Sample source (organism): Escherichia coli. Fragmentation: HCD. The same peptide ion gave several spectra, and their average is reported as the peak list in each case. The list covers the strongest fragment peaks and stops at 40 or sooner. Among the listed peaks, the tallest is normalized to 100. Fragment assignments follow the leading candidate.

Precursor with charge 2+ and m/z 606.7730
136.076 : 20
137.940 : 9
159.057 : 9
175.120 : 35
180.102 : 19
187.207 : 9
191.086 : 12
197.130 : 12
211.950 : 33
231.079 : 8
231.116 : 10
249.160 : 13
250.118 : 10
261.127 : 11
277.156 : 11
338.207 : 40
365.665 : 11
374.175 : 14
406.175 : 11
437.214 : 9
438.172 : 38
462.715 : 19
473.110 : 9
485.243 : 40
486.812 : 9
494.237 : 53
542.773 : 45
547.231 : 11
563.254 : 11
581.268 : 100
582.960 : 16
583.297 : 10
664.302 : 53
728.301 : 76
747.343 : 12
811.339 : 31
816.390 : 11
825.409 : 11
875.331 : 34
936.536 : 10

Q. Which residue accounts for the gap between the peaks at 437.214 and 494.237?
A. It works out to 57.023, which fits glycine (G) (residue mass 57.021).

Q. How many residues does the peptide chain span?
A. Residues: 10.

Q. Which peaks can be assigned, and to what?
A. y5 (581.268) | y6 (728.301) | y6-CH4SO (664.302) | y4 (494.237) | b4 (485.243) | b3 (338.207) | y7^2 (438.172) | y1 (175.120) | y7 (875.331) | y7-CH4SO (811.339) | a2 (197.130) | int(LM(+15.99)) (261.127) | y7-CH4SO^2 (406.175) | y5-H2O (563.254) | y3 (437.214)

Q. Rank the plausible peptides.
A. Q(-17.03)LLM(+15.99)M(+15.99)SGFDR - 0.99